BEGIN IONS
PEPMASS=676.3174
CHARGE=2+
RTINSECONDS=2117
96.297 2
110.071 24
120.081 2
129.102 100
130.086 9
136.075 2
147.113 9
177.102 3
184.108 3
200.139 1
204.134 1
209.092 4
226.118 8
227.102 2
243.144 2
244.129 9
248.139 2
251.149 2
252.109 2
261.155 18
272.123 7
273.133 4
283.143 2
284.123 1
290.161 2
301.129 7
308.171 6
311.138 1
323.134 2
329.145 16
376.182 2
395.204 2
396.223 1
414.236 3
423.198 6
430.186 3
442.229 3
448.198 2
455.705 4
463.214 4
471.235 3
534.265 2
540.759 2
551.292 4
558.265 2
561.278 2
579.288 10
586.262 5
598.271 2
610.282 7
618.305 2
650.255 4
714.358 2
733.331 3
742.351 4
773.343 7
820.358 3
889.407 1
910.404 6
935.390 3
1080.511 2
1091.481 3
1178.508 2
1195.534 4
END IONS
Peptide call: [Carbamidomethyl]-VDGLHYFSDNK (very likely)
Modifications: carbamidomethylation on the N-terminus
Calculated monoisotopic mass: 1350.6204 Da
Backbone bonds with an ion: 10 of 10
Precursor neutral mass: 1350.620 Da
Order not shown by the fragments: none
Matched peaks: 110.071 immonium H, 120.081 immonium F, 129.102 a1, 130.086 y1-NH3, 136.075 immonium Y, 147.113 y1, 243.144 y2-H2O, 244.129 a2, 251.149 internal LH, 261.155 y2, 272.123 b2, 273.133 internal HY-CO, 301.129 internal HY, 308.171 internal GLH, 311.138 b3-H2O, 329.145 b3, 376.182 y3, 414.236 a4, 423.198 internal DGLH, 442.229 b4, 448.198 internal HYF, 455.705 y7++, 463.214 y4, 471.235 internal GLHY, 540.759 y9++, 551.292 a5, 561.278 b5-H2O, 579.288 b5, 598.271 y10++, 610.282 y5, 714.358 a6, 742.351 b6, 773.343 y6, 910.404 y7, 1080.511 y9, 1091.481 b9, 1178.508 y10-NH3, 1195.534 y10

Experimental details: Taxonomy: Escherichia coli. Digestion enzyme: trypsin. Note that the data were acquired on Q Exactive with HCD fragmentation.